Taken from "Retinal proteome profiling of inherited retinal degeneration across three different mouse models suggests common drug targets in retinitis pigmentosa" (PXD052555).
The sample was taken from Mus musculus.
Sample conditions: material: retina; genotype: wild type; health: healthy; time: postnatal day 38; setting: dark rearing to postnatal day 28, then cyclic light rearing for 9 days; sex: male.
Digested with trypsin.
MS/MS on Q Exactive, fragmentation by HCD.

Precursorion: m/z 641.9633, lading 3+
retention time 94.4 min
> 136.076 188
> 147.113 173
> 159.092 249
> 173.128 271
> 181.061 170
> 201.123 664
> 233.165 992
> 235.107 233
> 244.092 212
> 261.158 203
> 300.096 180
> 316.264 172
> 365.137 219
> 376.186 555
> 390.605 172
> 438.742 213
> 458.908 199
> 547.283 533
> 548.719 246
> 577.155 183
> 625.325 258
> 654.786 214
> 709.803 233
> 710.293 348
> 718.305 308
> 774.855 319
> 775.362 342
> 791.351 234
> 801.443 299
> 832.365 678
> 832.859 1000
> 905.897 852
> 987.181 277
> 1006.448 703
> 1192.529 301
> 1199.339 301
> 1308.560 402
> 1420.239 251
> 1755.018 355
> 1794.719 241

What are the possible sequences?
IFDLQDWSQEDERDK (prob. 99%)

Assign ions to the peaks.
832.859 y13 2+ M+1; 233.165 a2; 905.897 y14 2+; 1006.448 y8; 832.365 y13 2+; 376.186 b3; 547.283 y4; 775.362 y12 2+ M+1; 774.855 y12 2+; 718.305 y11 2+; 1192.529 y9; 159.092 imm(W); 791.351 y6; 709.803 y11-NH3 2+; 244.092 internal QD; 261.158 b2; 147.113 y1

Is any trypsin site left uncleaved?
1, namely after R13.

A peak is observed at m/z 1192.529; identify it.
The identity of the m/z 1192.529 peak is y9: the last 9 residues (WSQEDERDK), charge 1+.

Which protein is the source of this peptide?
Succinate--CoA ligase [ADP-forming] subunit beta, mitochondrial (Sucla2, Q9Z2I9), residues 288 to 302.

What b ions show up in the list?
b2 and b3.